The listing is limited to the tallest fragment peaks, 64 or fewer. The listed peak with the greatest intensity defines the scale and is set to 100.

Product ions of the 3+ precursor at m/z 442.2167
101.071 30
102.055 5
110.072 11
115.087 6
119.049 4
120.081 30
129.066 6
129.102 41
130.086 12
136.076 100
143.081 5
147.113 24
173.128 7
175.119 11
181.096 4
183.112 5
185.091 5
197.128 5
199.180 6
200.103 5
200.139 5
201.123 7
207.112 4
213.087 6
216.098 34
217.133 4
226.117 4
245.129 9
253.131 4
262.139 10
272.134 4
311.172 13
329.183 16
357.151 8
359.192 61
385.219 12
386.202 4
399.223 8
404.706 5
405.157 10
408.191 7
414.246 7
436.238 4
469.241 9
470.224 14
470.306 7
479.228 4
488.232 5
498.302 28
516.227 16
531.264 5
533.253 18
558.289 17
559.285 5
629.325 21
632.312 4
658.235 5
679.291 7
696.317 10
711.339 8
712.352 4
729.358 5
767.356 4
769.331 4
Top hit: KC(+57.02)PFYAAQPDK
Certainty: firm, 99%
Theoretical neutral mass: 1323.6282 Da
Precursor mass error: +0.1 ppm
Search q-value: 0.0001
Source protein: Heme oxygenase 2 (Hmox2, O70252)
Position in protein: 263-273
Neutral mass: 1323.628 Da
Order taken from the database: K1-F4, A7-Q8
Identified fragments:
imm. Q 101.071
AA-CO internal 115.087
imm. F 120.081
y1-H2O 129.102
y1-NH3 130.086
imm. Y 136.076
AA internal 143.081
y1 147.113
PD-CO internal 185.091
AQ internal 200.103
PD internal 213.087
PF-CO internal 217.133
QP internal 226.117
PF internal 245.129
y2 262.139
y3 359.192
C(+57.02)PF internal 405.157
PFY internal 408.191
y4-H2O 469.241
PFYA internal 479.228
b4-NH3 516.227
b4 533.253
y5 558.289
y6 629.325
b5-NH3 679.291
b5 696.317
b6 767.356

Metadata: Sample organism: Mus musculus. Sample conditions: genotype: wild type; material: intestine; extract: integral membrane fraction (carbonate-extracted); time: adult. Digestion protease: trypsin.